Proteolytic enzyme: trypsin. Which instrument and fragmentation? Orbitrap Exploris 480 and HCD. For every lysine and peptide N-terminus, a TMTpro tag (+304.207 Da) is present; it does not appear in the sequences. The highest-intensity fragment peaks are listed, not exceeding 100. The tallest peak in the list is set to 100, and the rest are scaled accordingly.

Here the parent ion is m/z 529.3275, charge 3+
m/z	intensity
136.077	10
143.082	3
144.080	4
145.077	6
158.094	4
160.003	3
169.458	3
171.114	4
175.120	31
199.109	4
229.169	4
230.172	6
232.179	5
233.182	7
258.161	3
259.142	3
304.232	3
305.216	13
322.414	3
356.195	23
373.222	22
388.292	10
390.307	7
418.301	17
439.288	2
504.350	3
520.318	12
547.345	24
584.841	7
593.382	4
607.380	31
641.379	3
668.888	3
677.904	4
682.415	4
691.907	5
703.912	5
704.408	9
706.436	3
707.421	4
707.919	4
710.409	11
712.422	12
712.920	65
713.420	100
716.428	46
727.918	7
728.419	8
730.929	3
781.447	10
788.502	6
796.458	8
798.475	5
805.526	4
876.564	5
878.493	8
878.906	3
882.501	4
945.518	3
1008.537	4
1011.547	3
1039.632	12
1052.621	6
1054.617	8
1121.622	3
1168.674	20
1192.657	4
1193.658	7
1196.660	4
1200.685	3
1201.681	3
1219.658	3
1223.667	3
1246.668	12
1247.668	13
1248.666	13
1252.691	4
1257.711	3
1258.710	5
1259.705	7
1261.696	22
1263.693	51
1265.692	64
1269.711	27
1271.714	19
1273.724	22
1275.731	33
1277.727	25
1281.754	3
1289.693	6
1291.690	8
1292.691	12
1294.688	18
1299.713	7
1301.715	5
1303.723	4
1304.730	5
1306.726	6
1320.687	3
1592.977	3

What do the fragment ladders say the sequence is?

In neutral form, the 3+ precursor at m/z 529.3275 has a mass of 1584.961 Da.

Reading the y ions from the C-terminus, with water plus a proton (19.018) as the start:
y1 175.120: +156.102 = R
y3 373.222: +198.102 = possibly P + T (order not shown)
y4 805.526: +432.304 = K(+304.21)
y5 876.564: +71.038 = A
y6 1039.632: +163.068 = Y
y7 1168.674: +129.042 = E
Delta (MH+ - last y): 417.29 = L/I with the terminal +304.21

Series: b; read from: N-terminus; start: a proton (1.007):
b1 418.301: +417.294 = L/I with the terminal +304.21
b2 547.345: +129.044 = E
b3 710.409: +163.064 = Y
b4 781.447: +71.038 = A

Partial sequence: LEYAK(198.102 Da)R. L = Leu or Ile.

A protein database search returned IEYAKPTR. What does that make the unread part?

Gap 198.102 -> PT (198.100)
Calculated mass 1584.948 Da; observed 1584.961 Da.

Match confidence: 0.99
Ion assignments: 175.12 y1, 373.22 y3, 805.53 y4, 876.56 y5, 1039.63 y6, 520.32 y6(2+), 1168.67 y7, 584.84 y7(2+), 418.30 b1, 547.35 b2, 710.41 b3, 781.45 b4, 607.38 b5(2+), 706.44 b7(2+), 158.09 y1-NH3, 258.16 y2-H2O, 259.14 y2-NH3, 356.20 y3-NH3, 788.50 y4-NH3, 390.31 a1, 682.42 a3, 796.46 internal EYAK, 136.08 Imm-Y, 305.22 cleaved tag